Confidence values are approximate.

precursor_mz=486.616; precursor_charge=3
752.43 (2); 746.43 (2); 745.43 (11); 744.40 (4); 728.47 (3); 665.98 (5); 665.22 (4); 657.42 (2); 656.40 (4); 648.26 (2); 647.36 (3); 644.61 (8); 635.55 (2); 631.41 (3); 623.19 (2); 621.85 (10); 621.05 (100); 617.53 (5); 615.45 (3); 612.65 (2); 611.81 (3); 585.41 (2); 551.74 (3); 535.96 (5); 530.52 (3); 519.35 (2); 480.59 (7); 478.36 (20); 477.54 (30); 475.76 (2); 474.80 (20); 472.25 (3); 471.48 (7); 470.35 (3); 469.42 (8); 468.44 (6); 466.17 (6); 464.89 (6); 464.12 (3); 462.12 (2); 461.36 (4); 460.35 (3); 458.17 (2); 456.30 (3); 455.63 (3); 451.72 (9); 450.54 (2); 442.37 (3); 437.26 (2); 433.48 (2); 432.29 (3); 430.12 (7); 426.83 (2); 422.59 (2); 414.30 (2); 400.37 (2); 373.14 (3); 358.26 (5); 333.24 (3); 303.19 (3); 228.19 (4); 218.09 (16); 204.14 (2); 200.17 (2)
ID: [+57.0215]-AVKEATGLGLKDAK
Estimated confidence: 80%
Neutral mass: 1456.826 Da
Explained peaks:
752.43 (2) = none; 746.43 (2) = none; 745.43 (11) = none; 744.40 (4) = y7; 728.47 (3) = none; 665.98 (5) = none; 665.22 (4) = none; 657.42 (2) = none; 656.40 (4) = none; 648.26 (2) = none; 647.36 (3) = none; 644.61 (8) = none; 635.55 (2) = none; 631.41 (3) = y6; 623.19 (2) = none; 621.85 (10) = none; 621.05 (100) = b12++; 617.53 (5) = none; 615.45 (3) = none; 612.65 (2) = none; 611.81 (3) = none; 585.41 (2) = none; 551.74 (3) = none; 535.96 (5) = none; 530.52 (3) = none; 519.35 (2) = none; 480.59 (7) = none; 478.36 (20) = none; 477.54 (30) = none; 475.76 (2) = none; 474.80 (20) = none; 472.25 (3) = none; 471.48 (7) = none; 470.35 (3) = none; 469.42 (8) = none; 468.44 (6) = none; 466.17 (6) = none; 464.89 (6) = none; 464.12 (3) = none; 462.12 (2) = none; 461.36 (4) = y4; 460.35 (3) = none; 458.17 (2) = none; 456.30 (3) = none; 455.63 (3) = none; 451.72 (9) = y9++; 450.54 (2) = none; 442.37 (3) = none; 437.26 (2) = none; 433.48 (2) = none; 432.29 (3) = none; 430.12 (7) = none; 426.83 (2) = none; 422.59 (2) = none; 414.30 (2) = none; 400.37 (2) = none; 373.14 (3) = none; 358.26 (5) = none; 333.24 (3) = y3; 303.19 (3) = none; 228.19 (4) = b2; 218.09 (16) = y2; 204.14 (2) = none; 200.17 (2) = none

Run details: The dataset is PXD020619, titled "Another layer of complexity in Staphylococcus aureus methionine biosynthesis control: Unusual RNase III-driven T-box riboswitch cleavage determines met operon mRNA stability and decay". Sample from Staphylococcus aureus subsp. aureus str. Newman. Sample conditions: strain: Newman; material: cells; medium: chemically defined medium without methionine; treatment: methionine addition after methionine deprivation; dose: 10 mM methionine; time: 60 min after methionine addition; method: Orbitrap Elite, label-free. Digestion protease: trypsin. The spectra were recorded with CID fragmentation. Low-resolution MS/MS; allow 0.5 m/z on fragment masses.